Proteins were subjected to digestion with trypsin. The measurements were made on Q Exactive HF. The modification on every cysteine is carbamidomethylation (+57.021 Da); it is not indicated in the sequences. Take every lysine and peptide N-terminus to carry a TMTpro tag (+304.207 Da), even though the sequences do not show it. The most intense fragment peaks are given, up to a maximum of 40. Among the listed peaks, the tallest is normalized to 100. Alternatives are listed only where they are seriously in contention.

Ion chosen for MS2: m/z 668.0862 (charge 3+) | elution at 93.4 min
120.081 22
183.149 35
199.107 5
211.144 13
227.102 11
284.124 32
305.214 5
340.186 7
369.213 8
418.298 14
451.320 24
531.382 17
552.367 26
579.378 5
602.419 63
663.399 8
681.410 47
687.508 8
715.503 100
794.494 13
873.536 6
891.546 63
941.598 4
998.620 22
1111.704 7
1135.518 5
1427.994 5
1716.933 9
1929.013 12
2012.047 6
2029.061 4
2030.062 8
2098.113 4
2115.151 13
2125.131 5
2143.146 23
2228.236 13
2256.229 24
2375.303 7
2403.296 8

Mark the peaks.
internal IP-CO at 183.15, internal PE-CO at 199.11, internal IP at 211.14, internal PE at 227.10, internal PEG at 284.12, whole tag at 305.21, internal IPE at 340.19, b1 at 418.30, y1 at 451.32, b2 at 531.38, y2 at 552.37, b3 at 602.42, y3-H2O at 663.40, y3 at 681.41, a4 at 687.51, b4 at 715.50, y4 at 794.49, y5-H2O at 873.54, y5 at 891.55, b6 at 941.60, b7 at 998.62, b8 at 1111.70

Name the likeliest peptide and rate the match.
#1 LIAIPEGIPIETK (99%)

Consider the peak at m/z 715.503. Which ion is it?
m/z 715.503 represents b4, namely the first 4 residues (LIAI), charge 1+.

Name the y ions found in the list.
y1, y2, y3, y4 and y5.